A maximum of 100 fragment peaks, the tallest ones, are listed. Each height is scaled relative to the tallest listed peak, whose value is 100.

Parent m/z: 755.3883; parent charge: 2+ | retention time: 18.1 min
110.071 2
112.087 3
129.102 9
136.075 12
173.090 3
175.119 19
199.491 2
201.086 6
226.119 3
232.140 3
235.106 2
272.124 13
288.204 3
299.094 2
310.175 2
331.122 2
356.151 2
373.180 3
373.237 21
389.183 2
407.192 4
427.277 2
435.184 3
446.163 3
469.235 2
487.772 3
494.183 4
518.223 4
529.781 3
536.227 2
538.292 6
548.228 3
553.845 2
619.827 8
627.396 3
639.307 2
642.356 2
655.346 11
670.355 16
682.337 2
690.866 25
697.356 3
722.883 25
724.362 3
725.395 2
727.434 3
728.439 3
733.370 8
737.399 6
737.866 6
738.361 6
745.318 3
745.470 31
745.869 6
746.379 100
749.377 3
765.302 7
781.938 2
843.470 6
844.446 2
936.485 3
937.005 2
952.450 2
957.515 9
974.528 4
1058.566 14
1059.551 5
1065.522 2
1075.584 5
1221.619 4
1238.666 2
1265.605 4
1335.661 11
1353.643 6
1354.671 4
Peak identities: y1 +R at 175.12, y6 at 745.47, y6++ at 373.24, y8 +ND at 974.53, y8++ at 487.77, y9 +T at 1075.58, y9++ at 538.29, y10 +Y at 1238.67, y10++ at 619.83, y11++ +A at 655.35, y12++ +A at 690.87, b2 +EA at 201.09, b3 +A at 272.12, b4 +Y at 435.18, b5 +T at 536.23, b7 +ND at 765.30, b12 at 1335.66, y3-NH3 at 427.28, y5-NH3 at 627.40, y6-NH3 at 728.44, y7-NH3 at 843.47, y8-NH3 at 957.52, y9-NH3 at 1058.57, y9-NH3++ at 529.78, y10-NH3 at 1221.62, b5-H2O at 518.22, a2 at 173.09, a4 at 407.19, precursor-H2O++ at 746.38, int(AY) at 235.11, int(TND) at 331.12, Imm-R-NH3 at 112.09, Imm-Y at 136.08
Proposed peptide: EAAYTNDTSIIRR (0.99)
Monoisotopic mass: 1508.7583 Da
Cleavages seen: 7 of 12
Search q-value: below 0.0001
From protein: Acetyl-CoA hydrolase/transferase (Celly_2056, F0REA3)

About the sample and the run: The study covers Cellulophaga lytica and Pseudosulfitobacter pseudonitzschiae. Sample conditions: material: cells from agar colonies; medium: RMAR agar (1.2% agar). The digest was prepared with trypsin. Measured on Orbitrap Exploris 480 (HCD).